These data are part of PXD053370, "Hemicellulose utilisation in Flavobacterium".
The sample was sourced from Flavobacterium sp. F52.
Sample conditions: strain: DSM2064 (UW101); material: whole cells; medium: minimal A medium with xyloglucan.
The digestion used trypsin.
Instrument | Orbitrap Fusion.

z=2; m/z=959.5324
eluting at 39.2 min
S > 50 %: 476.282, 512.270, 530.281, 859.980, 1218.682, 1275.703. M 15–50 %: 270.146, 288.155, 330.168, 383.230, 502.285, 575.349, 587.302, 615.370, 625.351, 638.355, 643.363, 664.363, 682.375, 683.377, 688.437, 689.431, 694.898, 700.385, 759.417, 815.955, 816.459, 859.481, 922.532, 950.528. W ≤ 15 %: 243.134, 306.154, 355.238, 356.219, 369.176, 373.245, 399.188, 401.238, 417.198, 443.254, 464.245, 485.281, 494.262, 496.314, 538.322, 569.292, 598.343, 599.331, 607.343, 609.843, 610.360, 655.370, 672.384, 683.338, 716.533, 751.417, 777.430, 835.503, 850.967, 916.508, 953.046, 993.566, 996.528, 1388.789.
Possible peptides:
1) SLSLELGPQASFLVSNKK 99%
Formula: C86H144N22O27; Error: -3.6 ppm; Matched intensity: 80%; Cleavages seen: 12 of 17; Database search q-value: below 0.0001
Ions assigned: 243.134 (internal LE), 270.146 (b3-H2O), 288.155 (b3), 330.168 (internal SLE), 356.219 (internal LEL), 373.245 (a4), 383.230 (b4-H2O), 401.238 (b4), 476.282 (y4), 502.285 (a5), 512.270 (b5-H2O), 530.281 (b5), 575.349 (y5), 609.843 (y11 2+), 615.370 (a6), 625.351 (b6-H2O), 638.355 (y12 2+), 643.363 (b6), 682.375 (b7-H2O), 688.437 (y6), 694.898 (y13 2+), 700.385 (b7), 759.417 (y14 2+), 815.955 (y15 2+), 816.459 (y15 2+ isotope), 835.503 (y7), 850.967 (y16-NH3 2+), 859.481 (y16 2+), 859.980 (y16 2+ isotope), 922.532 (y8), 950.528 (p-H2O 2+), 993.566 (y9), 996.528 (b10), 1218.682 (y11), 1275.703 (y12), 1388.789 (y13)